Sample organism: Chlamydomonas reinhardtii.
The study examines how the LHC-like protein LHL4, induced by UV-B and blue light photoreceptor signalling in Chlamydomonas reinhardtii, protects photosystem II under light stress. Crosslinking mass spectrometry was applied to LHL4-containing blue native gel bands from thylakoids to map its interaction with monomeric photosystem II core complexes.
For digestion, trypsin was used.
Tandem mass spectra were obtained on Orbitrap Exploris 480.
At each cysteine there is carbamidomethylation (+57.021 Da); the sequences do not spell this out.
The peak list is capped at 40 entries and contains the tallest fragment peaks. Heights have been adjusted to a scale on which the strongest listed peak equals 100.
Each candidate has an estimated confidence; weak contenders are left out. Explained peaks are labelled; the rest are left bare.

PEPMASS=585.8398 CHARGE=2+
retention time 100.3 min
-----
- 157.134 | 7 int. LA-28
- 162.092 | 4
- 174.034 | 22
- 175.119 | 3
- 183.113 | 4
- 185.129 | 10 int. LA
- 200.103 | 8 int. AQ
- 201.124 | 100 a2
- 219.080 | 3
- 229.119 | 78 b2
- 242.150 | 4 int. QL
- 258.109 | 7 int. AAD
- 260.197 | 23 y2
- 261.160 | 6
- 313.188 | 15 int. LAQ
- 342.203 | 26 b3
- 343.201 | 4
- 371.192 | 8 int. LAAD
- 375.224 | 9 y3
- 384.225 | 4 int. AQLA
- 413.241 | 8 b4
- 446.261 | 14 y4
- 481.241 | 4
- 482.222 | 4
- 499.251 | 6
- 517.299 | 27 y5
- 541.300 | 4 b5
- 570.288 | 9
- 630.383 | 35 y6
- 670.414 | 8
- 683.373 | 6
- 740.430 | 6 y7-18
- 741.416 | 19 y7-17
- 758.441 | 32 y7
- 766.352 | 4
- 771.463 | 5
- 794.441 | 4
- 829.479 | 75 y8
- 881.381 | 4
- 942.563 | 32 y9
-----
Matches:
* DLLAQLAADIK - 0.99
Modified residues: none
Formula: C52H91N13O17
Precursor mass error: -0.5 ppm
Bonds covered: 8 of 10
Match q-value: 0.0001
Source protein: Plastid lipid-associated protein/fibrillin conserved domain-containing protein (CHLRE_07g325736v5, A0A2K3DJF7)
Location: 430-440
Organism: Chlamydomonas reinhardtii